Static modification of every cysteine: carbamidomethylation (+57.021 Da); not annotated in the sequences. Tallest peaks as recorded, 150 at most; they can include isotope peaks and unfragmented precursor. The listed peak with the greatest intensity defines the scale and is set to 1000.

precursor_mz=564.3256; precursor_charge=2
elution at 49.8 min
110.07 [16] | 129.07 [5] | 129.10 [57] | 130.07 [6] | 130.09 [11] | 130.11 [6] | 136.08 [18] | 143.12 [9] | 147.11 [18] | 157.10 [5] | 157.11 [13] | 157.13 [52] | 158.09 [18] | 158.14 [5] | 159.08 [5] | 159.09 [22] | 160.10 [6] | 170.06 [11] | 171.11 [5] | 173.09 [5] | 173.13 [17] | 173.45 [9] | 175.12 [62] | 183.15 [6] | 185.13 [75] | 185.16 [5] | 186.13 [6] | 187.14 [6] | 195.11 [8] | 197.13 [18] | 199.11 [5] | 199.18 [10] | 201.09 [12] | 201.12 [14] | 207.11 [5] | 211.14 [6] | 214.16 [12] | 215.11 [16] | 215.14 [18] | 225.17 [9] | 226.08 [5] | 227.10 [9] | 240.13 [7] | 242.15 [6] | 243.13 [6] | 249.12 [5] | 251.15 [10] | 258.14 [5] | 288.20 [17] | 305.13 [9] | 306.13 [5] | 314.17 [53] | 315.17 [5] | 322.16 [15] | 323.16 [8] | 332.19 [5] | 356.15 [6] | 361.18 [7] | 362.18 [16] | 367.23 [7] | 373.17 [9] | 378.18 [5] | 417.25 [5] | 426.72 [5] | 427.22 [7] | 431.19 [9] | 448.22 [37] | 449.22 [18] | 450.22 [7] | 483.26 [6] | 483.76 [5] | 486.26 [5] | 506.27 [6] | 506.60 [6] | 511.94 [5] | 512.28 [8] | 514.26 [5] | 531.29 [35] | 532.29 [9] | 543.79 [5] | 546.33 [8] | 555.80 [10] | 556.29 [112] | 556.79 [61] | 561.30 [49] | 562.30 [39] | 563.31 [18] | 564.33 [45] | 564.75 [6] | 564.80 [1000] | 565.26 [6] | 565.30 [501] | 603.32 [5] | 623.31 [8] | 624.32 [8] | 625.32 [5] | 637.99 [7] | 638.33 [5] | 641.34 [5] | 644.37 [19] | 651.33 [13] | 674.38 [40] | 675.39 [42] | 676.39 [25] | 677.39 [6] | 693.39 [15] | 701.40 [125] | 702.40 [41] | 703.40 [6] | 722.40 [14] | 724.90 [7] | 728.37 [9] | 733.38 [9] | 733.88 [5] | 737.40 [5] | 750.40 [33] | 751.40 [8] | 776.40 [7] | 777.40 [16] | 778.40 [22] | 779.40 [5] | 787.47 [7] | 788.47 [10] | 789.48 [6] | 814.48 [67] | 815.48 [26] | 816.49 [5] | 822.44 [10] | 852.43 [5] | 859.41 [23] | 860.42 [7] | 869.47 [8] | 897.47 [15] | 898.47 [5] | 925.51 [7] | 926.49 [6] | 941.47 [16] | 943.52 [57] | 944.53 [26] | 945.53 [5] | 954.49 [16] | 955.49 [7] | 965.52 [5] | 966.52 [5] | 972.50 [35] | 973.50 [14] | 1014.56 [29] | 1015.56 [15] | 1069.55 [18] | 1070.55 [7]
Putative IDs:
1) LAELGINELR, 99%
PTMs: none | Matched intensity: 21% | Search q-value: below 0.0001 | Source protein: Cell division protein FtsZ (ftsZ, A0AA86AMK4) | Taxon: Sulfurospirillum multivorans | Stretches of unproven order: none
Marked peaks: 157.11 -> y1-H2O; 157.13 -> a2; 158.09 -> y1-NH3; 158.14 -> a2 isotope; 175.12 -> y1; 185.13 -> b2; 186.13 -> b2 isotope; 288.20 -> y2; 314.17 -> b3; 315.17 -> b3 isotope; 417.25 -> y3; 514.26 -> y4-NH3; 531.29 -> y4; 532.29 -> y4 isotope; 644.37 -> y5; 693.39 -> b7-H2O; 701.40 -> y6; 702.40 -> y6 isotope; 703.40 -> y6 2nd isotope; 814.48 -> y7; 815.48 -> y7 isotope; 816.49 -> y7 2nd isotope; 822.44 -> b8-H2O; 925.51 -> y8-H2O; 926.49 -> y8-NH3; 943.52 -> y8; 944.53 -> y8 isotope; 945.53 -> y8 2nd isotope; 1014.56 -> y9; 1015.56 -> y9 isotope
Probable second peptide in the scan: KEDIHIDLKENQLIISGER, 4+, precursor 563.31. Ions: 258.14 -> b2; 361.18 -> y3; 373.17 -> b3; 448.22 -> y4; 486.26 -> b4; 561.30 -> y5; 623.31 -> b5; 674.38 -> y6; 787.47 -> y7

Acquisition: Species in the dataset: Sulfurospirillum multivorans and Sulfurospirillum cavolei NBRC 109482. Recorded for this sample: material: cells; extract: crude extract, short SDS gel cleanup. The digestion used trypsin. Fragmentation was carried out by HCD, with Orbitrap Fusion as the instrument.